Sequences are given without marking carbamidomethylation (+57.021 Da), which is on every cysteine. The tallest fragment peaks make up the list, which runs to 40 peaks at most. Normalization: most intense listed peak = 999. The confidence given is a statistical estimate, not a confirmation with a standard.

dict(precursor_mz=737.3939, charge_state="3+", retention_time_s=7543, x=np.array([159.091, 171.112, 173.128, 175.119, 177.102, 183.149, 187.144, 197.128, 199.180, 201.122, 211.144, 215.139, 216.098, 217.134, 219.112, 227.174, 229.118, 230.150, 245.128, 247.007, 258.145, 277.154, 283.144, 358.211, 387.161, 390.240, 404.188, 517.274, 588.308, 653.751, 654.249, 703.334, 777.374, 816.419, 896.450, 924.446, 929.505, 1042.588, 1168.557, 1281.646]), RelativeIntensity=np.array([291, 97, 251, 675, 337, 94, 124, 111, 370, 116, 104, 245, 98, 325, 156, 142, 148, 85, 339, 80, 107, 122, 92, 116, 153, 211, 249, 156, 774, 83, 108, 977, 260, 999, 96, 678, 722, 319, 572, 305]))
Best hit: KTLDDGFFPFIILDAINDR (90%)
Mods: none | Chemical formula: C103H156N24O30 | Calculated mass: 2209.1419 Da | Intensity explained: 80% | Backbone bonds with an ion: 11 of 18 | Protein match: YLP motif-containing protein 1 (YLPM1, P49750) | Position in protein: 1919-1937 | Measured neutral mass: 2209.160 Da | Residues the ladder does not order: K1-T2, L3-F7, P9-F10, N17-D18
Interpreted peaks: 175.12 = y1+ | 404.19 = y3+ | 517.27 = y4+ | 588.31 = y5+ | 703.33 = y6+ | 816.42 = y7+ | 929.51 = y8+ | 1042.59 = y9+ | 230.15 = b2+ | 777.37 = b7+ | 924.45 = b8+ | 1168.56 = b10+ | 1281.65 = b11+ | 387.16 = y3-NH3+ | 896.45 = a8+ | 187.14 = int(TL-CO) | 197.13 = int(TL-H2O) | 199.18 = int(II-CO) | 201.12 = int(LD-CO) | 215.14 = int(TL) | 217.13 = int(FP-CO) | 227.17 = int(II) | 229.12 = int(LD) | 245.13 = int(FP) | 358.21 = int(PFI)

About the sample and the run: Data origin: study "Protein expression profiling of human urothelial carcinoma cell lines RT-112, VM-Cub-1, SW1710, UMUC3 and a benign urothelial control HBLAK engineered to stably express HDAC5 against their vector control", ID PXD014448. The sample is from Homo sapiens. Sample conditions: strain: UM-UC-3; material: cultured cells; genotype: HDAC5 overexpression (lentiviral); health: urothelial carcinoma; medium: DMEM GlutaMAX with 10% fetal calf serum. Proteins were subjected to digestion with trypsin. Spectra were recorded on Q Exactive using HCD fragmentation.